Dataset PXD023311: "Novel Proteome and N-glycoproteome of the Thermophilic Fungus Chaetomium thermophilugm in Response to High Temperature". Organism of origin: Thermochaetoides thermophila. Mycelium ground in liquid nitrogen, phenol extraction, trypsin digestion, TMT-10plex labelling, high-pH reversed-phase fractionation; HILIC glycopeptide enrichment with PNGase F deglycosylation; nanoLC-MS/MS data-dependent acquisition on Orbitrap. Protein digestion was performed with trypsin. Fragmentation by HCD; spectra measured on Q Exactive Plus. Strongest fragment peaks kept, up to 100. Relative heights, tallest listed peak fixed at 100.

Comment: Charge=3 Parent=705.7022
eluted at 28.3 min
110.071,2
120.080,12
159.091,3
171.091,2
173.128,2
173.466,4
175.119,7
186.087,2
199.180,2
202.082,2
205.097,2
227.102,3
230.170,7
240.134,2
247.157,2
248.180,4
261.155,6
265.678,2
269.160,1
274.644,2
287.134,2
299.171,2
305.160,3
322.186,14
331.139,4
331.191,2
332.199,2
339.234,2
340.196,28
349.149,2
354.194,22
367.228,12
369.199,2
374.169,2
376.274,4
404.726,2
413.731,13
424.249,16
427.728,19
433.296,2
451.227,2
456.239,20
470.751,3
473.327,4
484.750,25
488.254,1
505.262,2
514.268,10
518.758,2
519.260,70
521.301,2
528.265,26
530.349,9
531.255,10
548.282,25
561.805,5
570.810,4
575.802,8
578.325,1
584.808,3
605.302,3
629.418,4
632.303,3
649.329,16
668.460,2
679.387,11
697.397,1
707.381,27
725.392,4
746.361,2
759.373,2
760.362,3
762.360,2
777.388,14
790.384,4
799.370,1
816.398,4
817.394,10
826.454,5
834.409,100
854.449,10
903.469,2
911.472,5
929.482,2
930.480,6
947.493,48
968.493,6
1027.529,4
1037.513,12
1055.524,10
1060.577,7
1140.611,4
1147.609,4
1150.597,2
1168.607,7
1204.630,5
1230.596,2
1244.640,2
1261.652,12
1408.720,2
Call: (tmt)-HGPWFGGSLLGQTPEFR (0.99)
Elemental formula: C96[13C]4H144N25[15N]O25
Monoisotopic mass: 2114.0900 Da
Precursor mass error: -2.5 ppm
Share of listed intensity explained: 80%
Cleavages seen: 16 of 16
Measured neutral mass: 2114.085 Da
Marked peaks: {"110.071": "Imm-H", "120.080": "Imm-F", "159.091": "Imm-W", "175.119": "y1", "186.087": "int. GQ", "202.082": "int. GGS", "205.097": "int. FG", "227.102": "int. PE", "230.170": "whole tag", "261.155": "b3++", "274.644": "y4++", "287.134": "int. GQT", "299.171": "int. LGQ", "305.160": "y2-NH3", "322.186": "y2", "339.234": "a1", "349.149": "int. FGGS", "354.194": "b4++", "367.228": "b1", "374.169": "int. PEF", "424.249": "b2", "427.728": "b5++", "451.227": "y3", "456.239": "b6++", "484.750": "b7++", "519.260": "b8-H2O++", "521.301": "b3", "528.265": "b8++", "531.255": "y4-NH3", "548.282": "y4", "575.802": "b9-H2O++", "584.808": "b9++", "632.303": "y5-NH3", "649.329": "y5", "679.387": "a4", "707.381": "b4", "759.373": "y6-H2O", "760.362": "y6-NH3", "777.388": "y6", "816.398": "y7-H2O", "826.454": "a5", "834.409": "y7", "854.449": "b5", "911.472": "b6", "929.482": "y8-H2O", "947.493": "y8", "968.493": "b7", "1027.529": "a8", "1037.513": "b8-H2O", "1055.524": "b8", "1060.577": "y9", "1140.611": "a9", "1147.609": "y10", "1150.597": "b9-H2O", "1168.607": "b9", "1204.630": "y11", "1261.652": "y12", "1408.720": "y13"}